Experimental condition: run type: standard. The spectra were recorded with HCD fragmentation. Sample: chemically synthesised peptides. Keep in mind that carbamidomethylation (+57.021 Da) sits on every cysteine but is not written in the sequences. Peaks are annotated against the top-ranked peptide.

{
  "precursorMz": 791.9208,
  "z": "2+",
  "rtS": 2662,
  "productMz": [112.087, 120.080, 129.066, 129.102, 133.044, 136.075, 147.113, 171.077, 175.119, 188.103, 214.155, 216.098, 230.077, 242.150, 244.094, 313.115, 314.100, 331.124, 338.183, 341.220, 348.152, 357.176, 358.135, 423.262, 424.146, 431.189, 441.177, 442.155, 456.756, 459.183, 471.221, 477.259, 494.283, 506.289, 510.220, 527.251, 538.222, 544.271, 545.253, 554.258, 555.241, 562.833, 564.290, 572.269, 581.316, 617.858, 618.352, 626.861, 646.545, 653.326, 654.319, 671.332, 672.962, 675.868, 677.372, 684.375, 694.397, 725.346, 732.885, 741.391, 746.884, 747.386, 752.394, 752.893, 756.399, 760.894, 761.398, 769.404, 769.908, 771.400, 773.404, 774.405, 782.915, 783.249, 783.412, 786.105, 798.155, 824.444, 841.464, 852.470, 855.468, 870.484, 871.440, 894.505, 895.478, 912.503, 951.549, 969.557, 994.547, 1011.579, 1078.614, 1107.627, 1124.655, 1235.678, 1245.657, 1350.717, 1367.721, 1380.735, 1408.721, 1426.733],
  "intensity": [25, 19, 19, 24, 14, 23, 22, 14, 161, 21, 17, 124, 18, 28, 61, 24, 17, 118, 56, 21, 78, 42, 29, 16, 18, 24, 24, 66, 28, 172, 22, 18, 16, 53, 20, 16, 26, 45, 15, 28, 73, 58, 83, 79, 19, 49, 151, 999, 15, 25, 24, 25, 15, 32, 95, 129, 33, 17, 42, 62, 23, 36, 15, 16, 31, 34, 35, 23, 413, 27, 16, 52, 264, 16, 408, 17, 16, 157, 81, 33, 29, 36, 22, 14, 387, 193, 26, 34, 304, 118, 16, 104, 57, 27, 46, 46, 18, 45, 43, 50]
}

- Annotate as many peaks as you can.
  175.119 (y1), 338.183 (y2), 494.283 (y3), 581.316 (y4), 694.397 (y5), 841.464 (y6), 912.503 (y7), 456.756 (y7(2+)), 1011.579 (y8), 506.289 (y8(2+)), 1124.655 (y9), 562.833 (y9(2+)), 626.861 (y10(2+)), 684.375 (y11(2+)), 741.391 (y12(2+)), 216.098 (b2), 331.124 (b3), 459.183 (b4), 572.269 (b5), 671.332 (b6), 1245.657 (b11), 1408.721 (b12), 477.259 (y3-17), 564.290 (y4-17), 677.372 (y5-17), 824.444 (y6-17), 894.505 (y7-18), 895.478 (y7-17), 994.547 (y8-17), 1107.627 (y9-17), 1235.678 (y10-17), 617.858 (y10-18(2+)), 618.352 (y10-17(2+)), 1350.717 (y11-17), 675.868 (y11-17(2+)), 732.885 (y12-17(2+)), 313.115 (b3-18), 314.100 (b3-17), 441.177 (b4-18), 442.155 (b4-17), 554.258 (b5-18), 555.241 (b5-17), 653.326 (b6-18), 725.346 (b7-17), 871.440 (b8-18), 188.103 (a2), 431.189 (a4), 544.271 (a5), 1380.735 (a12), 782.915 (parent-18(2+)), 783.412 (parent-17(2+)), 214.155 (int(QL-28)), 230.077 (int(ND)), 242.150 (int(QL)), 244.094 (int(DQ)), 341.220 (int(QLV)), 357.176 (int(DQL)), 358.135 (int(NDQ)), 471.221 (int(NDQL)), 112.087 (Imm-R-17), 120.080 (Imm-F), 136.075 (Imm-Y)

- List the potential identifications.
  #1 TNDQLVAFLSRYR, 99%